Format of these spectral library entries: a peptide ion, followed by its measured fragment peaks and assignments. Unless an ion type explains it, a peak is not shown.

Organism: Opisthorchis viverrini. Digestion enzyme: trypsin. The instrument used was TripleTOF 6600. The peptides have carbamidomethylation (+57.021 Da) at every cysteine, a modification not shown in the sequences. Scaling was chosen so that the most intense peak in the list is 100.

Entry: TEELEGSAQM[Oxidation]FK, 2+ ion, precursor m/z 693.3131
1) 913.423(100) y8
2) 360.140(100) b3
3) 231.101(86) b2
4) 473.234(79) b4
5) 784.338(75) y7
6) 1155.534(65) y10
7) 727.332(43) y6
8) 602.265(41) b5
9) 1026.469(35) y9
10) 569.267(32) y4
11) 896.391(22) y8-NH3
ID confidence: confident

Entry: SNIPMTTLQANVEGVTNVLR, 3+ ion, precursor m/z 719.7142
1) 202.085(100) b2
2) 921.987(69) y17++
3) 758.456(63) y7
4) 887.481(63) y8
5) 602.363(58) y5
6) 986.558(57) y9
7) 1171.682(37) y11
8) 315.170(32) b3
9) 1299.696(29) y12
10) 287.170(23) a3
11) 978.506(21) y18++
12) 1100.586(21) y10
13) 913.452(20) y17-NH3++
14) 1154.611(19) y11-NH3
15) 1171.561(17) b11
16) 174.089(16) a2
17) 412.218(16) b4
18) 501.300(16) y4
19) 701.423(16) y6
20) 1412.765(16) y13
ID confidence: confident

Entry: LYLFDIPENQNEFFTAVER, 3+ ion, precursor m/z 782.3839
1) 790.859(100) y13++
2) 869.452(94) y7
3) 1580.756(89) y13
4) 277.154(67) b2
5) 722.382(64) y6
6) 575.322(62) y5
7) 652.338(41) b5
8) 1112.531(37) y9
9) 765.428(35) b6
10) 376.190(32) internal LFD
11) 998.479(32) y8
12) 120.083(27) Imm-F
13) 249.154(27) a2
14) 474.262(27) y4
15) 634.323(20) b5-H2O
16) 136.074(17) Imm-Y
17) 537.300(16) b4
18) 539.240(16) internal YLFD
19) 737.427(16) a6
20) 1465.654(14) y12-H2O
21) 1476.686(14) b12
22) 583.247(13) internal PENQN
ID confidence: confident

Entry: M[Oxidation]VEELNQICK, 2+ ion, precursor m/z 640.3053
1) 1279.590(100) precursor
2) 219.118(83) a2
3) 1033.473(57) y8
4) 247.111(47) b2
5) 608.302(47) precursor-CH4SO++
6) 307.145(41) y2
7) 376.143(40) b3
8) 904.453(32) y7
9) 775.432(26) y6
10) 631.773(23) precursor-NH3++
11) 420.229(21) y3
12) 618.279(21) b5
13) 973.488(20) b8
14) 886.462(19) y7-H2O
15) 312.161(16) b3-CH4SO
16) 548.285(16) y4
17) 662.331(15) y5
18) 860.396(12) b7
19) 1132.577(11) y9
20) 147.118(11) y1
21) 608.794(11) precursor-CH4SO++ M+1
ID confidence: confident

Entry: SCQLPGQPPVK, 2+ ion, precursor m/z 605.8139
1) 722.410(100) y7
2) 835.507(50) y8
3) 440.286(35) y4
4) 376.133(31) b3
5) 489.204(27) b4
6) 248.078(21) b2
7) 963.563(19) y9
8) 101.072(16) Imm-Q
9) 348.129(15) a3
10) 625.380(9) y6
11) 472.198(6) b4-NH3
12) 946.498(6) y9-NH3
13) 214.154(6) internal QL-CO
14) 242.152(6) internal QL
15) 586.252(6) b5
ID confidence: confident